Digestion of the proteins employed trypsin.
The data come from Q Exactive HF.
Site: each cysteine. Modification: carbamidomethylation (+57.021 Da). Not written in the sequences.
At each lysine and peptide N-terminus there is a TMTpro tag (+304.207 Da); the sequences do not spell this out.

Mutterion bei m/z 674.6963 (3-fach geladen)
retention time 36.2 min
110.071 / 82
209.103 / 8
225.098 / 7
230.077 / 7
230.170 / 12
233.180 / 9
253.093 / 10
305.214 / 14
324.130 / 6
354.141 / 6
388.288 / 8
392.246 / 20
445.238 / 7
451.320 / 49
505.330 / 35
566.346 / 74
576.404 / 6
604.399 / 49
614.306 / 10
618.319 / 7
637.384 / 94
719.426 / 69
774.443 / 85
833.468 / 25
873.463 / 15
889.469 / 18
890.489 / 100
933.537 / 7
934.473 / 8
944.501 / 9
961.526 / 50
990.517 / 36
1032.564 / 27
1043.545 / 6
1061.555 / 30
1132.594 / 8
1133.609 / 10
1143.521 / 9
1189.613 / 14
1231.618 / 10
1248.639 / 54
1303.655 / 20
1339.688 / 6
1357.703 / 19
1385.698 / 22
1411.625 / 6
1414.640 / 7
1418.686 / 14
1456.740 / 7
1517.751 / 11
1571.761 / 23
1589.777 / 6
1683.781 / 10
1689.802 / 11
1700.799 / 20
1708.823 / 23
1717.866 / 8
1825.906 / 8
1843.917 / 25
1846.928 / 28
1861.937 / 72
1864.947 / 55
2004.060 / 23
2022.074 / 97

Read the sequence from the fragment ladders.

With a charge of 3+, the precursor at m/z 674.6963 amounts to 2021.067 Da as a neutral molecule.

Take water plus a proton (19.018) as the start and read the y series from the C-terminus:
y1 451.320: +432.302 = K(+304.21)
y2 566.346: +115.026 = D
y3 637.384: +71.038 = A
y4 774.443: +137.059 = H
y5 889.469: +115.026 = D
y6 990.517: +101.048 = T
y7 1061.555: +71.038 = A
y8 1132.594: +71.039 = A
y9 1189.613: +57.019 = G
y10 1303.655: +114.042 = N
y11 1418.686: +115.031 = D
y12 1517.751: +99.065 = V
Gap between the last y ion and the whole peptide (MH+): 504.32 = a gap that may be L/I + S, or T + V, after taking off the terminal +304.21 (this step gives no order)

b series, read from the N-terminus, starting from a proton (1.007):
b1 392.246: +391.239 = S with the terminal +304.21
b2 505.330: +113.084 = L/I
b3 604.399: +99.069 = V
b4 719.426: +115.027 = D
b5 833.468: +114.042 = N
b6 890.489: +57.021 = G
b7 961.526: +71.037 = A
b8 1032.564: +71.038 = A
b9 1133.609: +101.045 = T
b10 1248.639: +115.030 = D
b11 1385.698: +137.059 = H
b12 1456.740: +71.042 = A
b13 1571.761: +115.021 = D
Interval from the last b ion to the full peptide (MH+ less H2O): 432.30 = K(+304.21)

We match the spectrum to SLVDNGAATDHADK, calculated mass 2021.067 Da. Caveat: nothing in these steps tells L from I.

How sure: very strong, 99%
Peak assignments:
- 451.320: y1
- 566.346: y2
- 637.384: y3
- 774.443: y4
- 889.469: y5
- 445.238: y5^2
- 990.517: y6
- 1061.555: y7
- 1132.594: y8
- 1189.613: y9
- 1303.655: y10
- 1418.686: y11
- 1517.751: y12
- 392.246: b1
- 505.330: b2
- 604.399: b3
- 719.426: b4
- 833.468: b5
- 890.489: b6
- 961.526: b7
- 1032.564: b8
- 1133.609: b9
- 1248.639: b10
- 1385.698: b11
- 1456.740: b12
- 1571.761: b13
- 1043.545: y7-H2O
- 873.463: b6-NH3
- 944.501: b7-NH3
- 1231.618: b10-NH3
- 576.404: a3
- 933.537: a7
- 1357.703: a11
- 2022.074: parent
- 209.103: HA internal
- 225.098: DH-CO internal
- 230.077: DN internal
- 253.093: DH internal
- 324.130: DHA internal
- 354.141: TDH internal
- 110.071: immonium H
- 305.214: cleaved tag